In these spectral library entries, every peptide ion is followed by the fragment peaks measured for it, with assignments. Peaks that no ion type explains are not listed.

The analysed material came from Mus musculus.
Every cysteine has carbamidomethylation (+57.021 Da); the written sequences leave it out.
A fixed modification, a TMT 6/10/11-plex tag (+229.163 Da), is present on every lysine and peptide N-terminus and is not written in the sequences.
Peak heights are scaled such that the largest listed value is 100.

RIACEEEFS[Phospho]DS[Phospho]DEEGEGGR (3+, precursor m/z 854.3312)
112.087 Th / 16.59 = Imm-R-NH3
120.081 Th / 100.00 = Imm-F
133.044 Th / 20.27 = Imm-C(cam)
158.093 Th / 44.30 = y1-NH3
175.120 Th / 41.07 = y1
187.072 Th / 14.88 = int. EG
193.640 Th / 20.43 = b1++
215.115 Th / 12.87 = y2-NH3
230.171 Th / 37.92 = tag ion
232.141 Th / 10.49 = y2
241.083 Th / 14.55 = int. EE-H2O
244.093 Th / 8.96 = int. GEG
259.093 Th / 12.49 = int. EE
272.136 Th / 29.49 = y3-NH3
285.701 Th / 8.13 = b3++
289.163 Th / 83.58 = y3
290.081 Th / 8.04 = int. CE
365.716 Th / 12.12 = b4++
386.273 Th / 25.79 = b1
418.206 Th / 14.03 = y4
430.238 Th / 47.58 = b5++
458.200 Th / 13.82 = y5-NH3
475.227 Th / 99.31 = y5
482.330 Th / 29.24 = b2-NH3
494.759 Th / 68.34 = b6++
550.275 Th / 9.44 = b7-H2O++
553.367 Th / 56.80 = b3-NH3
559.281 Th / 53.75 = b7++
570.394 Th / 20.06 = b3
586.259 Th / 18.66 = y6-H2O
604.270 Th / 52.02 = y6
632.815 Th / 11.01 = b8++
667.327 Th / 11.03 = b9-H3PO4++
713.399 Th / 34.71 = b4-NH3
715.303 Th / 38.54 = y7-H2O
724.839 Th / 17.07 = b10-H3PO4++
725.341 Th / 17.22 = b10-H3PO4++ M+1
733.313 Th / 87.28 = y7
831.474 Th / 24.98 = a5
842.442 Th / 28.82 = b5-NH3
848.341 Th / 20.55 = y8
859.468 Th / 26.70 = b5
917.362 Th / 36.07 = y9-H3PO4
960.516 Th / 31.41 = a6
971.484 Th / 22.51 = b6-NH3
988.511 Th / 32.32 = b6
1032.389 Th / 16.43 = y10-H3PO4
1089.559 Th / 43.44 = a7
1100.527 Th / 13.98 = b7-NH3
1117.554 Th / 29.96 = b7
Probability: 99%

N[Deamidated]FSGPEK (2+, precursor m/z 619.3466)
120.081 Th / 11.46 = Imm-F
155.082 Th / 2.82 = int. GP
227.103 Th / 2.26 = int. PE
230.171 Th / 100.00 = tag ion
317.203 Th / 2.06 = a1
345.198 Th / 64.63 = b1
376.277 Th / 51.09 = y1
464.272 Th / 18.43 = a2
487.309 Th / 1.97 = y2-H2O
492.267 Th / 22.67 = b2
505.319 Th / 5.92 = y2
551.304 Th / 10.79 = a3
561.288 Th / 3.53 = b3-H2O
579.299 Th / 24.61 = b3
602.373 Th / 23.68 = y3
608.325 Th / 3.34 = a4
610.344 Th / 2.49 = precursor-H2O++
636.321 Th / 24.69 = b4
659.395 Th / 28.85 = y4
728.417 Th / 1.64 = y5-H2O
733.375 Th / 3.31 = b5
746.427 Th / 21.15 = y5
834.422 Th / 10.29 = a6
862.417 Th / 14.03 = b6
875.482 Th / 2.34 = y6-H2O
893.496 Th / 25.46 = y6
Probability: 99%

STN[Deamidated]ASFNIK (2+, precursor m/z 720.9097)
120.081 Th / 22.81 = Imm-F
230.171 Th / 100.00 = tag ion
289.208 Th / 6.28 = a1
317.203 Th / 11.68 = b1
376.276 Th / 47.83 = y1
390.256 Th / 4.74 = a2
418.251 Th / 4.84 = b2
489.361 Th / 9.17 = y2
533.278 Th / 44.15 = b3
603.405 Th / 8.74 = y3
604.316 Th / 11.11 = b4
663.353 Th / 5.10 = a5
673.338 Th / 4.46 = b5-H2O
691.347 Th / 18.89 = b5
750.471 Th / 7.06 = y4
810.422 Th / 8.78 = a6
837.508 Th / 4.68 = y5
838.416 Th / 8.88 = b6
908.543 Th / 11.34 = y6
924.462 Th / 4.60 = a7
952.460 Th / 24.93 = b7
1065.545 Th / 5.58 = b8
Probability: 99%

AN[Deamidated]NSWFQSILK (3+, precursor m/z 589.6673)
120.081 Th / 89.36 = Imm-F
159.092 Th / 58.69 = Imm-W
173.129 Th / 8.51 = int. SI-CO
198.088 Th / 10.57 = int. QS-H2O
201.124 Th / 6.17 = int. SI
216.099 Th / 3.73 = int. QS
230.171 Th / 64.16 = tag ion
273.213 Th / 5.15 = a1
276.135 Th / 9.91 = int. FQ
301.208 Th / 10.27 = b1
376.277 Th / 79.39 = y1
416.235 Th / 29.83 = b2
489.361 Th / 100.00 = y2
502.283 Th / 4.49 = a3
530.279 Th / 30.83 = b3
599.300 Th / 17.71 = b4-H2O
602.446 Th / 19.46 = y3
617.311 Th / 85.50 = b4
689.478 Th / 35.77 = y4
775.396 Th / 40.11 = a5
785.380 Th / 8.02 = b5-H2O
799.526 Th / 2.52 = y5-H2O
800.510 Th / 7.34 = y5-NH3
803.391 Th / 51.12 = b5
817.537 Th / 7.84 = y5
922.466 Th / 7.26 = a6
950.460 Th / 15.34 = b6
1078.521 Th / 3.04 = b7
1147.541 Th / 8.15 = b8-H2O
Probability: 98%

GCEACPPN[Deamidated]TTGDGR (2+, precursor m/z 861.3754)
112.087 Th / 5.72 = Imm-R-NH3
133.044 Th / 8.67 = Imm-C(cam)
158.093 Th / 12.94 = y1-NH3
175.120 Th / 12.74 = y1
185.093 Th / 2.40 = int. PN[Deamidated]-CO
203.103 Th / 1.94 = int. TT
213.088 Th / 4.19 = int. PN[Deamidated]
215.115 Th / 11.20 = y2-NH3
230.171 Th / 34.03 = tag ion
232.141 Th / 100.00 = y2
259.197 Th / 5.59 = a1
274.104 Th / 2.32 = int. TGD
287.193 Th / 11.38 = b1
290.081 Th / 2.96 = int. CE
296.125 Th / 2.35 = int. PN[Deamidated]T-H2O
310.140 Th / 13.70 = int. PPN[Deamidated]
314.135 Th / 3.27 = int. PN[Deamidated]T
330.142 Th / 4.11 = y3-NH3
347.168 Th / 2.44 = y3
361.119 Th / 4.10 = int. CEA
375.152 Th / 1.70 = int. N[Deamidated]TTG
387.164 Th / 4.45 = y4-NH3
404.190 Th / 5.06 = y4
411.188 Th / 6.22 = int. PPN[Deamidated]T
419.229 Th / 16.87 = a2
447.223 Th / 16.37 = b2
488.211 Th / 2.09 = y5-NH3
505.238 Th / 5.43 = y5
512.237 Th / 2.23 = int. PPN[Deamidated]TT
548.272 Th / 27.42 = a3
569.259 Th / 1.66 = int. PPN[Deamidated]TTG
576.267 Th / 49.05 = b3
587.233 Th / 4.81 = int. PN[Deamidated]TTGD
588.274 Th / 4.35 = y6-H2O
589.256 Th / 2.21 = y6-NH3
606.286 Th / 53.32 = y6
619.309 Th / 16.32 = a4
647.304 Th / 39.23 = b4
704.286 Th / 3.16 = y7-NH3
721.313 Th / 3.72 = y7
779.340 Th / 52.05 = a5
801.340 Th / 1.70 = y8-NH3
807.335 Th / 39.97 = b5
818.367 Th / 6.28 = y8
897.409 Th / 3.68 = y9-H2O
898.393 Th / 9.44 = y9-NH3
915.420 Th / 19.40 = y9
1075.452 Th / 4.24 = y10
1116.469 Th / 7.71 = b8
1146.487 Th / 8.07 = y11
1275.529 Th / 1.91 = y12
Probability: 99%